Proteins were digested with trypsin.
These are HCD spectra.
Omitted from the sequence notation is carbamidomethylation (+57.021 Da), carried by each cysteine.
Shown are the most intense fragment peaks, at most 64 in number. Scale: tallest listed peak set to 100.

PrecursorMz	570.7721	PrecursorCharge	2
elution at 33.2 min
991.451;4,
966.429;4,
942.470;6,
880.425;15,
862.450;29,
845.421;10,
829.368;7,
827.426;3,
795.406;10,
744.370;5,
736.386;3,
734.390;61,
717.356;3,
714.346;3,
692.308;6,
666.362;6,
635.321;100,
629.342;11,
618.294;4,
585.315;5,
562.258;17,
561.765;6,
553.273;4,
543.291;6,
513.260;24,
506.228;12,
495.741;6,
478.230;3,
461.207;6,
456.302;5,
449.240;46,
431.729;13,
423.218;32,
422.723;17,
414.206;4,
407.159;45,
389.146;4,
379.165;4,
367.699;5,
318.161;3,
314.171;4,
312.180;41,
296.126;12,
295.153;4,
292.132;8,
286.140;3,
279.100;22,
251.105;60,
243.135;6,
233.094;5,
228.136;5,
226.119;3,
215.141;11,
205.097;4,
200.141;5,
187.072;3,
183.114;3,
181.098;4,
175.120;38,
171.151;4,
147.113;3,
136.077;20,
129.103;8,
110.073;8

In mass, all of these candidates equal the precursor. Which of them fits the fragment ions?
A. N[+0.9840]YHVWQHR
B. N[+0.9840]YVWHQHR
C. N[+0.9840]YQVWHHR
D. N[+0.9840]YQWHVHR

The answer is C.

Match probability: 0.99
Annotated peaks: 635.321 is y4, 734.390 is y5, 251.105 is a2, 449.240 is y3, 407.159 is b3, 312.180 is y2, 175.120 is y1, 423.218 is y6-NH3^2+, 862.450 is y6, 513.260 is y7^2+, 279.100 is b2, 136.077 is imm. Y, 562.258 is prec-NH3^2+, 431.729 is y6^2+, 506.228 is b4, 845.421 is y6-NH3, 292.132 is internal YQ, 110.073 is imm. H, 829.368 is b6, 461.207 is internal WHH, 561.765 is prec-H2O^2+, 692.308 is b5, 367.699 is y5^2+, 228.136 is internal QV, 200.141 is internal QV-CO, 295.153 is y2-NH3, 379.165 is a3, 618.294 is y4-NH3, 389.146 is b3-H2O, 966.429 is b7, 318.161 is y4^2+, 478.230 is a4, 717.356 is y5-NH3